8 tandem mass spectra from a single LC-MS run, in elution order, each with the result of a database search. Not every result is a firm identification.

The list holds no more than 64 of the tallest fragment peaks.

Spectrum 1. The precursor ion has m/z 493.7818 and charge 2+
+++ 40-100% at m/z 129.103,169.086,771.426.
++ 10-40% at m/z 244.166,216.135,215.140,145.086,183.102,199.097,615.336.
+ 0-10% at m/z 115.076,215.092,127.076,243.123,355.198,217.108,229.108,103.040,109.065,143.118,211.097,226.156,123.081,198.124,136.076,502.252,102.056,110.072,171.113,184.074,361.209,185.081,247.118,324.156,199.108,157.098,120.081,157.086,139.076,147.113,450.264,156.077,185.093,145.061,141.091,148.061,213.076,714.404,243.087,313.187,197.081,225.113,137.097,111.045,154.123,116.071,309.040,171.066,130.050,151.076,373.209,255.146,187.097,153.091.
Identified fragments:
- 147.113: y1 +K
- 244.166: y2 +P
- 373.209: y3 +E
- 502.252: y4 +E
- 615.336: y5 +I
- 714.404: y6 +V
- 771.426: y7 +G
- 450.264: y8^2 +K
- 216.135: b2 +SK
- 129.103: y1-H2O
- 226.156: y2-H2O
- 198.124: b2-H2O
- 199.108: b2-NH3
- 255.146: b3-H2O
- 355.198: b4-NH3
- 102.056: imm E
Rank 1: SKGVIEEPK
Confidence: secure
Modified residues: none
Residues the ladder does not order: none

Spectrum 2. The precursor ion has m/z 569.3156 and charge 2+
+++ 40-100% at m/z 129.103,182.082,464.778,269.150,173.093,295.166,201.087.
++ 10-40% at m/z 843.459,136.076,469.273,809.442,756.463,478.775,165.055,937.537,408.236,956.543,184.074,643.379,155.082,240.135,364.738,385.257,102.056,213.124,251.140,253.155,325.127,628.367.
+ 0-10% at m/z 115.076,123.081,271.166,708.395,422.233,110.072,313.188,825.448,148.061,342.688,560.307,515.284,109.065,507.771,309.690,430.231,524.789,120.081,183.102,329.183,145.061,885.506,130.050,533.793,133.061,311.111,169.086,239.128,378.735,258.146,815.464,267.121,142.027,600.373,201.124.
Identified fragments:
- 182.082: y1 +Y
- 295.166: y2 +L
- 708.395: y6
- 809.442: y7 +T
- 937.537: y8 +K
- 469.273: y8^2
- 533.793: y9^2 +E
- 201.087: b2 +AE
- 329.183: b3 +K
- 430.231: b4 +T
- 843.459: b8
- 422.233: b8^2
- 956.543: b9 +L
- 478.775: b9^2
- 524.789: y9-H2O^2
- 825.448: b8-H2O
- 173.093: a2
- 815.464: a8
- 560.307: p-H2O^2
- 240.135: int. EK-H2O
- 258.146: int. EK
- 102.056: imm E
- 136.076: imm Y
Rank 1: AEKTKEGVLY
Confidence: probable
Modified residues: none
Residues the ladder does not order: K5-V8

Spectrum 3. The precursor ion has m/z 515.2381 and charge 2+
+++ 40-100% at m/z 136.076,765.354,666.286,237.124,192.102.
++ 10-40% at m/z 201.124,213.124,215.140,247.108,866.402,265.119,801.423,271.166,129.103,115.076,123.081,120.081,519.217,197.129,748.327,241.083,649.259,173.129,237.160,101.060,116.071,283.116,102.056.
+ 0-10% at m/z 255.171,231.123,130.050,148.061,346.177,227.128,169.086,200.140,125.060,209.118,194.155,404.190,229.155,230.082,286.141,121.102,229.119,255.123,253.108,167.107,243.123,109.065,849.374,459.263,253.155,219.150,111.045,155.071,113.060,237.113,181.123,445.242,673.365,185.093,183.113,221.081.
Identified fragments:
- 404.190: y3 +RDN
- 519.217: y4 +D
- 666.286: y5 +F
- 765.354: y6 +V
- 866.402: y7 +T
- 265.119: b2 +YT
- 649.259: y5-NH3
- 748.327: y6-NH3
- 849.374: y7-NH3
- 247.108: b2-H2O
- 346.177: b3-H2O
- 237.124: a2
- 173.129: int. TV-CO
- 183.113: int. TV-H2O
- 201.124: int. TV
- 120.081: imm F
- 136.076: imm Y
Rank 1: YTVFDRDN
Confidence: secure
Modified residues: none
Residues the ladder does not order: R6-N8

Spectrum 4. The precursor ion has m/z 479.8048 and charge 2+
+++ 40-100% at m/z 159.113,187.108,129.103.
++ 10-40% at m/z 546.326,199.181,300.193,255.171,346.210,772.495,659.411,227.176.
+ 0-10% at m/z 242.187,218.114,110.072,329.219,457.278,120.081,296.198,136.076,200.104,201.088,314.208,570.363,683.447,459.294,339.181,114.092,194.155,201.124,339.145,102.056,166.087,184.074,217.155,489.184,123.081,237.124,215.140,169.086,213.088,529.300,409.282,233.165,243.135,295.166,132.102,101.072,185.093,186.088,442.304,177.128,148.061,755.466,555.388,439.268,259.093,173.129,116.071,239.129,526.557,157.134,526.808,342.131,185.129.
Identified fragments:
- 218.114: y2 +QA
- 346.210: y3 +K
- 459.294: y4 +L
- 546.326: y5 +S
- 659.411: y6 +I
- 772.495: y7 +L
- 187.108: b2 +SV
- 300.193: b3 +L
- 200.104: y2-H2O
- 201.088: y2-NH3
- 529.300: y5-NH3
- 755.466: y7-NH3
- 159.113: a2
- 173.129: int. IS-CO
- 199.181: int. LI-CO
- 201.124: int. IS
- 227.176: int. LI
- 242.187: int. LK
- 296.198: int. LIS-H2O
- 314.208: int. LIS
- 329.219: int. SLK
- 442.304: int. ISLK
- 457.278: int. SLKQ
- 101.072: imm Q
Rank 1: SVLISLKQA
Confidence: secure
Modified residues: none
Residues the ladder does not order: S1-V2, Q8-A9

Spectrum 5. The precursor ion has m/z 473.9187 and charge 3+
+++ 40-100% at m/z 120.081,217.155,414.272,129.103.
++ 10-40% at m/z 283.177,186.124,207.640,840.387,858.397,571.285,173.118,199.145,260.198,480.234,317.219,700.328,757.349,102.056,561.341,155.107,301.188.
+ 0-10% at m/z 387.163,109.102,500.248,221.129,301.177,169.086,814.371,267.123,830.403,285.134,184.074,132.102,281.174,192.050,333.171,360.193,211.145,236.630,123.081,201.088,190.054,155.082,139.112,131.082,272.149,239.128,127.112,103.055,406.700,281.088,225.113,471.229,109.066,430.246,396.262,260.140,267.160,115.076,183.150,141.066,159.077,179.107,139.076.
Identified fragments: no assignments
Rank 1: no reliable match

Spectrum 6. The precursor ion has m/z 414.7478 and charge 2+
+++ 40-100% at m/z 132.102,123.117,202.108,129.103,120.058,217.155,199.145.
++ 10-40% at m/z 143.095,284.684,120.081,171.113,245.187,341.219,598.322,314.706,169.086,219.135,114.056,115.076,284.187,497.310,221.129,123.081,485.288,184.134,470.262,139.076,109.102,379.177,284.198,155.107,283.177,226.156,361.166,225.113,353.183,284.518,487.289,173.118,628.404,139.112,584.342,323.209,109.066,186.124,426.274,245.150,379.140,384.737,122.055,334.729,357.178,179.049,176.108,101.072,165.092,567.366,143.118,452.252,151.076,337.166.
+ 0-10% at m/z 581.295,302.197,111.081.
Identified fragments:
- 132.102: y1 +L
- 628.404: y6
- 357.178: b4
- 470.262: b5 +I
- 598.322: b6 +Q
- 341.219: y3-H2O
- 452.252: b5-H2O
- 581.295: b6-NH3
- 101.072: imm Q
Rank 1: EAVGIQVL
Confidence: uncertain
Competing matches: VQELGAVL, outside chance; LGLGENLL, outside chance
The evidence is split between these peptides.

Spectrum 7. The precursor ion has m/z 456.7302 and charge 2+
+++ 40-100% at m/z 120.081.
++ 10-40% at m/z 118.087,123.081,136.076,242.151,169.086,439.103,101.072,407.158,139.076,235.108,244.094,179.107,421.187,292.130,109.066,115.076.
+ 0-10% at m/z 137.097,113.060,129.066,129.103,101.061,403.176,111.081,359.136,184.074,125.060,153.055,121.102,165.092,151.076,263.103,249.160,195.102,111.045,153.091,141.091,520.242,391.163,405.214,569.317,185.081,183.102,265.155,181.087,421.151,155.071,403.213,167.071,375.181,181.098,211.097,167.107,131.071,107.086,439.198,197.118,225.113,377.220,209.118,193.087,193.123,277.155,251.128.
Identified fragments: no assignments
Rank 1: unassigned

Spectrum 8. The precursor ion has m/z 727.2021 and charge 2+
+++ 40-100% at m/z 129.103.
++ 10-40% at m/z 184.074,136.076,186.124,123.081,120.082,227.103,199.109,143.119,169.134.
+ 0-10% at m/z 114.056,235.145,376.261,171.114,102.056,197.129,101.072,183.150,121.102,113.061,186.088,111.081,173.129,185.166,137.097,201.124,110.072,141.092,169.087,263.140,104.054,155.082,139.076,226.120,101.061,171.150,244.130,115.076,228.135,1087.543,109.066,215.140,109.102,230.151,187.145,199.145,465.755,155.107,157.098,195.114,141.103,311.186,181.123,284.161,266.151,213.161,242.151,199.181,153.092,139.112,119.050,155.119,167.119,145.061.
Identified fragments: no assignments
Rank 1: no peptide assigned

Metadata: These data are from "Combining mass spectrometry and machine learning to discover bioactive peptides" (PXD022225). The sample originates from Mus musculus. Peptidome map of seven metabolically active mouse tissues (liver, muscle, ileum, brain, pancreas, epididymal and subcutaneous fat) from four diabetes-research mouse groups: leptin receptor-deficient db/db versus db/+ on C57BL/KS, and C57BL/6J on low-fat versus high-fat diet, with 12 animals per group. The data were used to train a machine learning model that ranks candidate bioactive peptides, some of which were then tested for function. Heat-stabilized tissue extracted with 0.5% acetic acid or 6 M urea, 10 kDa MWCO filtration, C8 StageTips, no reduction/alkylation; nano-LC C18 160 min gradient on Q Exactive/QE HF, top6 HCD DDA. Conditions of this sample: material: brain; strain: C57BL/KS; genotype: Lepr db/+; health: lean control; time: age 15 weeks. Enzyme field: none; sample not digested. The experiment used HCD for fragmentation.